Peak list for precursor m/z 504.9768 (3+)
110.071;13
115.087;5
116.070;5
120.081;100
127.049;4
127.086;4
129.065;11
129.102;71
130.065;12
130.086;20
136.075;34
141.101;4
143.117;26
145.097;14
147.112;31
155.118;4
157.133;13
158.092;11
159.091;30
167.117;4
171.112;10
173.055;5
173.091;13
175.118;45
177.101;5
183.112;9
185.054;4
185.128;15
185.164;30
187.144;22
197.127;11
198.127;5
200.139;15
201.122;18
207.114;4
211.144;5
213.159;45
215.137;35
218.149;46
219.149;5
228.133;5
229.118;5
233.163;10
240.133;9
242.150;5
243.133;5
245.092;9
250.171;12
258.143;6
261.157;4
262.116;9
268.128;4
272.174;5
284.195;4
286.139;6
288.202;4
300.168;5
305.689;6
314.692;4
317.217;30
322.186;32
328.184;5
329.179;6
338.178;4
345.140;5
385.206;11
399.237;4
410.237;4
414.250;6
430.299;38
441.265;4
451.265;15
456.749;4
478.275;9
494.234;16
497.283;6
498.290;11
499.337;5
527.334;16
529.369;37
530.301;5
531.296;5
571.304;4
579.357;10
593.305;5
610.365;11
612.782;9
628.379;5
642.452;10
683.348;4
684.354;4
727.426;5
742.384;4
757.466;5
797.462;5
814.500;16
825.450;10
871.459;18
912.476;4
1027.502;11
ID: KVWITAGDIVLVAK, probability 99%
Mods: none
Calculated mass: 1511.9076 Da
Precursor error: +0.7 ppm
Share of listed intensity explained: 36%
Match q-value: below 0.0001
Residues whose order the peaks leave open: K1-W3, G7-D8
Fragment assignments:
147.112  y1
218.149  y2
317.217  y3
430.299  y4
529.369  y5
642.452  y6
814.500  y8
414.250  b3
527.334  b4
628.379  b5
314.692  b5^2
871.459  b8
129.102  y1-18
130.086  y1-17
200.139  y2-18
201.122  y2-17
399.237  y8-17^2
211.144  b2-17
610.365  b5-18
305.689  b5-18^2
499.337  a4
284.195  internal LVA
286.139  internal GDI
328.184  internal DIV
345.140  internal TAGD
385.206  internal GDIV
159.091  immonium W

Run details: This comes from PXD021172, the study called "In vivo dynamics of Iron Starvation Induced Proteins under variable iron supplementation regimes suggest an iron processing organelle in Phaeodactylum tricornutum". Sampled organism(s): Phaeodactylum tricornutum. The sample: material: cells. The proteins had been digested by trypsin. Acquired on Q Exactive Plus.